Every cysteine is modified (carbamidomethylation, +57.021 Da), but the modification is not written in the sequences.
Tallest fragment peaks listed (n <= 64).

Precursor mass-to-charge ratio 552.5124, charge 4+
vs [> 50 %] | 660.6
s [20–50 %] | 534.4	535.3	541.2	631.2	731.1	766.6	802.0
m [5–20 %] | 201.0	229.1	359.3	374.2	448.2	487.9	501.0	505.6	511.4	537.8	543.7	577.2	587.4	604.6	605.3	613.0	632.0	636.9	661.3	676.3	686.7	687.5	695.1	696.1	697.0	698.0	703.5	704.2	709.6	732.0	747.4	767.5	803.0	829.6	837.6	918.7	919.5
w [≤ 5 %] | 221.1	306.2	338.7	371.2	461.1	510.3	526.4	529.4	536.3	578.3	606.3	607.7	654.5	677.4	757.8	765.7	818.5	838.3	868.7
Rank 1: VEAAYAAAAEGALHLEDILAR with an iron(III) ion in place of three protons (+52.911 Da); the site is not settled, probability 90%
Precursor neutral mass: 2206.020 Da
Fragment assignments:
- 201.0: a2
- 229.1: b2
- 359.3: y3
- 371.2: b4
- 487.9: y13+++
- 511.4: y14+++
- 534.4: b5
- 587.4: y5
- 605.3: b6
- 606.3: b6 isotope
- 660.6: y19+++
- 676.3: b7
- 677.4: b7 isotope
- 703.5: y20+++
- 731.1: y13++
- 747.4: b8
- 766.6: y14++
- 802.0: y15++ or b16-H2O++
- 818.5: b9
- 837.6: y16++

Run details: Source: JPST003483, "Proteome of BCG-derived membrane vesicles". Origin (species): Mycobacterium tuberculosis variant bovis BCG. The sample: strain: BCG; material: membrane vesicles; extract: SDS-PAGE in-gel tryptic digest. Proteolysis was carried out with trypsin. Measured on LTQ Orbitrap Velos Pro. Fragments were measured at unit resolution, so match them within 0.5 m/z.